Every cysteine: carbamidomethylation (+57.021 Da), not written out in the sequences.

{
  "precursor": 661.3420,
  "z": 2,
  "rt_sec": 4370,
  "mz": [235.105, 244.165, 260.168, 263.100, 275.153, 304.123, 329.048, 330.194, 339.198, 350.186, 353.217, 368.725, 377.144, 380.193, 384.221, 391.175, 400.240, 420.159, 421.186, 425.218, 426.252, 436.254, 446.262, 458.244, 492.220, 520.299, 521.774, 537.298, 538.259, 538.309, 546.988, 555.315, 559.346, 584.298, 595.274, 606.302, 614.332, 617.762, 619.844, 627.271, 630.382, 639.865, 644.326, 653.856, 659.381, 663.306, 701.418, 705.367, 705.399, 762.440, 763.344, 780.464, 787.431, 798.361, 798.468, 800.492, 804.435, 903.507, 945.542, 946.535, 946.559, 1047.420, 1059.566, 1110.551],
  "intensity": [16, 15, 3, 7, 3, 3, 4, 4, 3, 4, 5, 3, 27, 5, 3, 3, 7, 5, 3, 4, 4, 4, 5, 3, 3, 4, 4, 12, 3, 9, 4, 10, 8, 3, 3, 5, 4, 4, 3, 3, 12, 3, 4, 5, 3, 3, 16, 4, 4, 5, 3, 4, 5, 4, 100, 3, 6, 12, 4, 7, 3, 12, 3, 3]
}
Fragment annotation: 235.105: a2 | 244.165: y2 | 263.100: b2 | 353.217: PAAL internal | 377.144: b3 | 446.262: y4 | 521.774: y10-NH3++ | 555.315: PAALTT internal | 559.346: y5 | 630.382: y6 | 701.418: y7 | 763.344: b7 | 780.464: y8-H2O | 798.468: y8 | 945.542: y9 | 1059.566: y10
Peptide: DFNFPAALTTPK (high, 99%)
Modified residues: none | Molecular formula: C62H92N14O18 | Precursor mass error: -1.5 ppm | Explained intensity: 53% | Cleavages seen: 8 of 11 | Measured neutral mass: 1320.669 Da | Order not fixed by the main ion series: D1-F2, P11-K12

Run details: Digest: trypsin. Tandem mass spectra were obtained on timsTOF Pro.